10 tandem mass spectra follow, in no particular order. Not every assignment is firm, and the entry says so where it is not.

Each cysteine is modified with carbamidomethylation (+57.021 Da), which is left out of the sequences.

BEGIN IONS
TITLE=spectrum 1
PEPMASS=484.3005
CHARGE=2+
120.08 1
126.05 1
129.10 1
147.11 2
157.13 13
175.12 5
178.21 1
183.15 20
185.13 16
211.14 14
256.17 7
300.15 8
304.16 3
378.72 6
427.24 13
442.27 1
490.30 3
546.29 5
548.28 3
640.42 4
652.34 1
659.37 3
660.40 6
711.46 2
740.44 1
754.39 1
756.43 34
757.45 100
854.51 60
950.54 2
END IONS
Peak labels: y1 = 175.12 | y4 = 490.30 | y6 = 660.40 | y7 = 757.45 | y8 = 854.51 | b2 = 211.14 | y7-NH3 = 740.44 | a2 = 183.15
Putative peptide: LPPGITLTR, 0.85
Modifications: none
Matched intensity: 61%
Backbone bonds with an ion: 5 of 8

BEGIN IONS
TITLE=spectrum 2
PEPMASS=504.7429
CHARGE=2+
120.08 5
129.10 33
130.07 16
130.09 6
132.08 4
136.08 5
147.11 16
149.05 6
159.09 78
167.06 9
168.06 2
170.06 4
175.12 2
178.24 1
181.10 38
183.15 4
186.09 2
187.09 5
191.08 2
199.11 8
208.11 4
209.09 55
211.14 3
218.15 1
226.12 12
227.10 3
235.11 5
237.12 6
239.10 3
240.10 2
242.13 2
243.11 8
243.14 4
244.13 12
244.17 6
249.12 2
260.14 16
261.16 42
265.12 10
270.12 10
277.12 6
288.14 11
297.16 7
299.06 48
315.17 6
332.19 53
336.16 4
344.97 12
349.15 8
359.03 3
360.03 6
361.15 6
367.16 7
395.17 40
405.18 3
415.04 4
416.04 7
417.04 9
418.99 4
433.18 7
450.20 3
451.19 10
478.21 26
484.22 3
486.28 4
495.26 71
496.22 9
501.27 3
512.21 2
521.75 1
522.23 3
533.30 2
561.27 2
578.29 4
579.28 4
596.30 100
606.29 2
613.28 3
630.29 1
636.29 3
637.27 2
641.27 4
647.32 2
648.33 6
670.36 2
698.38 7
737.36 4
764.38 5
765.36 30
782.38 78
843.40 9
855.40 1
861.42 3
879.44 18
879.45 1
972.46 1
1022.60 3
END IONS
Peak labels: y1 = 147.11 | y2 = 261.16 | y3 = 332.19 | y4 = 495.26 | y5 = 596.30 | y6 = 782.38 | y7 = 879.44 | b2 = 227.10 | y1-H2O = 129.10 | y1-NH3 = 130.09 | y2-H2O = 243.14 | y2-NH3 = 244.13 | y3-NH3 = 315.17 | y5-H2O = 578.29 | y5-NH3 = 579.28 | y6-H2O = 764.38 | y6-NH3 = 765.36 | y7-H2O = 861.42 | b2-H2O = 209.09 | b3-H2O = 395.17 | a2 = 199.11 | int. AN = 186.09 | int. YA = 235.11 | int. TY-CO = 237.12 | int. WT-CO = 260.14 | int. TY = 265.12 | int. WT-H2O = 270.12 | int. WT = 288.14 | int. TYA = 336.16 | int. YAN = 349.15 | int. WTYA = 522.23 | Imm-Y = 136.08 | Imm-W = 159.09
Putative peptide: EPWTYANK, 0.99
Modifications: none
Matched intensity: 66%
Backbone bonds with an ion: 7 of 7

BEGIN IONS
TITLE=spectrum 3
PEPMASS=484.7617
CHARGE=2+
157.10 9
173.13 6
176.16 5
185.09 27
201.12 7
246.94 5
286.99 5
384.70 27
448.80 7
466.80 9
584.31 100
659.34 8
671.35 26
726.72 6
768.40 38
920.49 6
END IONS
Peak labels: y5 = 584.31 | y6 = 671.35 | y7 = 768.40 | y7++ = 384.70 | b2 = 201.12 | a2 = 173.13 | int. SP-CO = 157.10 | int. SP = 185.09
Putative peptide: ISPSPTNPR, 0.80

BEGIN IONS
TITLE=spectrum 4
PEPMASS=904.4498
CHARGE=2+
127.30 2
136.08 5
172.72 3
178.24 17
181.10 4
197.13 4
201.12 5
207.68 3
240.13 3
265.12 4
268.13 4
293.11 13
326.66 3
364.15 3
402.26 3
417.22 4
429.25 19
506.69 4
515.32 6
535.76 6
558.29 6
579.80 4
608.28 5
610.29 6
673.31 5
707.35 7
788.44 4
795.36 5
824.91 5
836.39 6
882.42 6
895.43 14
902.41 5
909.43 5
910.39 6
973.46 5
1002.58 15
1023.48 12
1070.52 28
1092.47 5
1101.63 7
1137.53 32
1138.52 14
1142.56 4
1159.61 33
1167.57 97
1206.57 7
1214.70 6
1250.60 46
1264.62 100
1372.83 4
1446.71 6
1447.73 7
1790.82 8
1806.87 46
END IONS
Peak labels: no ion series assigned
Putative peptide: no peptide assigned

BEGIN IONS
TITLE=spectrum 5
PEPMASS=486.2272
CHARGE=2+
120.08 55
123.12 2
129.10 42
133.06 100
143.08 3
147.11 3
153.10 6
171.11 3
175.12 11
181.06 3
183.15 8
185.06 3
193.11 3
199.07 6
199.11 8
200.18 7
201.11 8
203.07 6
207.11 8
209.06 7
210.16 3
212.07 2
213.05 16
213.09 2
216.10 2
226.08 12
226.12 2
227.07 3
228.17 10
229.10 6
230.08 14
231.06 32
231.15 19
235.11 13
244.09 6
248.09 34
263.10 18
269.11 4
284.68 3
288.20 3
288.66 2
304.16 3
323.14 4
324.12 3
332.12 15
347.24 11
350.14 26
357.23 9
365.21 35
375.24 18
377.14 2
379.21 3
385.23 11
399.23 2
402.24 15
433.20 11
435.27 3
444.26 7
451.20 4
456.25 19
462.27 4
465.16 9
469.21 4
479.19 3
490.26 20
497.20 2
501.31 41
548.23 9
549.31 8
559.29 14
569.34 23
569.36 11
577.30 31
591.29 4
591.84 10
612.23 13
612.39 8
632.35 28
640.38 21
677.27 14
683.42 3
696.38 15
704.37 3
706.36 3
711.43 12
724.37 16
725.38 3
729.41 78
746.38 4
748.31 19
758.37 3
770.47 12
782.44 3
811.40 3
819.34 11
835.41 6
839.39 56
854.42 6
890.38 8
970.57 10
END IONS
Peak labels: y1 = 133.06 | y2 = 248.09 | b2 = 228.17 | b3 = 375.24 | b4 = 490.26 | b5 = 577.30 | b6 = 724.37 | b7 = 839.39 | y2-H2O = 230.08 | y2-NH3 = 231.06 | y3-H2O = 377.14 | y4-NH3 = 465.16 | b2-H2O = 210.16 | b3-H2O = 357.23 | b5-H2O = 559.29 | b6-H2O = 706.36 | a2 = 200.18 | a3 = 347.24 | a4 = 462.27 | a5 = 549.31 | a6 = 696.38 | a7 = 811.40 | int. FDS-H2O = 332.12 | int. FDS = 350.14 | int. FDSF = 497.20 | Imm-F = 120.08
Putative peptide: KVFDSFDN, 0.90
Modifications: none
Matched intensity: 41%
Backbone bonds with an ion: 6 of 7
Protein match: Ornithine aminotransferase (LOC113501941, A0A7E5WEH0)
Protein's organism: Trichoplusia ni

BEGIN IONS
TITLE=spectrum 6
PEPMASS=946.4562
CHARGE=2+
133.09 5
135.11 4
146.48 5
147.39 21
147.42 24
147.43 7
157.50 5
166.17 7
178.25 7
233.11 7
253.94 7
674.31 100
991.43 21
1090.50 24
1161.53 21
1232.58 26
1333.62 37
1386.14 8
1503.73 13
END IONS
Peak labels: no ion series assigned
Putative peptide: unassigned

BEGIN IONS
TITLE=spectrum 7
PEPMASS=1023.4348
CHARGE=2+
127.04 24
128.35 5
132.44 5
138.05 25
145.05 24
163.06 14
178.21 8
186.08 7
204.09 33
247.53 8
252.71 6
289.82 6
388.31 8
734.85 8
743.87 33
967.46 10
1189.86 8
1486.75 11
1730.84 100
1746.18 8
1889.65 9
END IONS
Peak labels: no ion series assigned
Putative peptide: none found

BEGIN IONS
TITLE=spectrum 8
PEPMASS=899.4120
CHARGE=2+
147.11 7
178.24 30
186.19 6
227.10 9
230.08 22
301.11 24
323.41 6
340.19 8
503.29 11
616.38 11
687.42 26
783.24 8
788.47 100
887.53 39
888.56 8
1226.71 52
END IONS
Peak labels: y1 = 147.11 | y4 = 503.29 | y5 = 616.38 | y6 = 687.42
Putative peptide: TTMTEESEDSALNNKK, 0.90
Modifications: none
Matched intensity: 15%
Backbone bonds with an ion: 4 of 15
Protein match: SFRICE_013510 (SFRICE_013510, A0A2H1W7F5)
Protein's organism: Spodoptera frugiperda

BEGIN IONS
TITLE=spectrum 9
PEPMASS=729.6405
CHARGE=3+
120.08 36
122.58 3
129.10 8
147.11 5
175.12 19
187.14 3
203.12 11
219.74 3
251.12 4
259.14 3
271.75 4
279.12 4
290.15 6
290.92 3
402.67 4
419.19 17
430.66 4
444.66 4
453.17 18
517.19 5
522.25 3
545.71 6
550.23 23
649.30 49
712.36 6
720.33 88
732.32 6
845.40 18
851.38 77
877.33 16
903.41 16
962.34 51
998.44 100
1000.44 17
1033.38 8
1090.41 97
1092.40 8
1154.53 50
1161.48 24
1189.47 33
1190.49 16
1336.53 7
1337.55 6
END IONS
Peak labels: no ion series assigned
Putative peptide: unknown

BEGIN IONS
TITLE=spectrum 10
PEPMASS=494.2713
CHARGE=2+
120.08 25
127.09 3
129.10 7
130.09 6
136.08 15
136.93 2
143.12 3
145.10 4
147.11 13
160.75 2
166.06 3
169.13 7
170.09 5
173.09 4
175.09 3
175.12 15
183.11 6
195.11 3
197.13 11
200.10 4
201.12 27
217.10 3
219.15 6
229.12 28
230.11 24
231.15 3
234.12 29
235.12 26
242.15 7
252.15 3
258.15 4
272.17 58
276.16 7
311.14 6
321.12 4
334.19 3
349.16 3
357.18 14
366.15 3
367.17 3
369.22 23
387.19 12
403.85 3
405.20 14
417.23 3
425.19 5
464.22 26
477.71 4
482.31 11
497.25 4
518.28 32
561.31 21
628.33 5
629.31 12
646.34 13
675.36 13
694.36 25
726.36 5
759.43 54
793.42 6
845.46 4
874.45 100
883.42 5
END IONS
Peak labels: y1 = 147.11 | y2 = 276.16 | y3 = 405.20 | y4 = 518.28 | y5 = 646.34 | y6 = 759.43 | y7 = 874.45 | b2 = 229.12 | y1-H2O = 129.10 | y1-NH3 = 130.09 | y2-H2O = 258.15 | y3-H2O = 387.19 | y5-H2O = 628.33 | y5-NH3 = 629.31 | a2 = 201.12 | int. LQ = 242.15 | int. DLQ = 357.18
Putative peptide: IDLQIEEK, 0.99
Modifications: none
Matched intensity: 44%
Backbone bonds with an ion: 7 of 7
Protein match: Uncharacterized protein LOC113508315 (LOC113508315, A0A7E5X338)
Protein's organism: Trichoplusia ni

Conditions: Species in the dataset: Spodoptera frugiperda and Trichoplusia ni. Digestion enzyme: trypsin. Note that fragments of known charge are reported as if singly charged.